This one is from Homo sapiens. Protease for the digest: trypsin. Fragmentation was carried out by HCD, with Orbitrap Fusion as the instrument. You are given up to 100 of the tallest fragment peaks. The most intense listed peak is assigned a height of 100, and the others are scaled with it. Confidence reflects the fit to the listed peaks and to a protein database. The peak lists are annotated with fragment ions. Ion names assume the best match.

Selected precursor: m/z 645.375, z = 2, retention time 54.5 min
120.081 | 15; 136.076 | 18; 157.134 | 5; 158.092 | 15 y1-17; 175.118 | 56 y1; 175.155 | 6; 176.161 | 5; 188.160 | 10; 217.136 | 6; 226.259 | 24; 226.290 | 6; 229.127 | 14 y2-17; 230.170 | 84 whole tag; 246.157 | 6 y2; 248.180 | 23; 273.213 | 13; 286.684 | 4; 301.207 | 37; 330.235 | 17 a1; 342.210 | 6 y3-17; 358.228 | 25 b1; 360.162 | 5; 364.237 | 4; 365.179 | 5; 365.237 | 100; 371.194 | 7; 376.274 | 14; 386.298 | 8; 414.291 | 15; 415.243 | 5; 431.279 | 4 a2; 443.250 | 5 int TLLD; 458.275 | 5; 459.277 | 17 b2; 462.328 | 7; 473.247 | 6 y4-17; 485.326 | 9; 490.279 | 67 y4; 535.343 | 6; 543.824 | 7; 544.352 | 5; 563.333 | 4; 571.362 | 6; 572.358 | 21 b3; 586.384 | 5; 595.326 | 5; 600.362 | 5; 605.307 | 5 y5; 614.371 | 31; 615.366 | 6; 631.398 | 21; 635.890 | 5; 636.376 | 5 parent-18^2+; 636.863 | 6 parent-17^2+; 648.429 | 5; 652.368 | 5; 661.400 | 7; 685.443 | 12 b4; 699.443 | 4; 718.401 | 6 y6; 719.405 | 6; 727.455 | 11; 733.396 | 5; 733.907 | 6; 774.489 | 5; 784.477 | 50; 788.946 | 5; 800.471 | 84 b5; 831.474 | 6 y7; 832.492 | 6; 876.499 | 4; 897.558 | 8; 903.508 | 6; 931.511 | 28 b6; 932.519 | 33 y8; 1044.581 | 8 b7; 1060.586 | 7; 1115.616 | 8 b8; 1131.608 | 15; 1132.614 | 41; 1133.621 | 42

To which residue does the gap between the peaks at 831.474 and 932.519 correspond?
Here the gap is 101.045, a match for threonine (T) with its residue mass of 101.048.

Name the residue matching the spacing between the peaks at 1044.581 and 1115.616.
The step is 71.035; alanine (A) has residue mass 71.037 and matches it.

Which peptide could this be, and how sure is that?
[+229.1629]-QTLLDMIAR (99%)

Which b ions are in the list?
b1, b2, b3, b4, b5, b6, b7 and b8.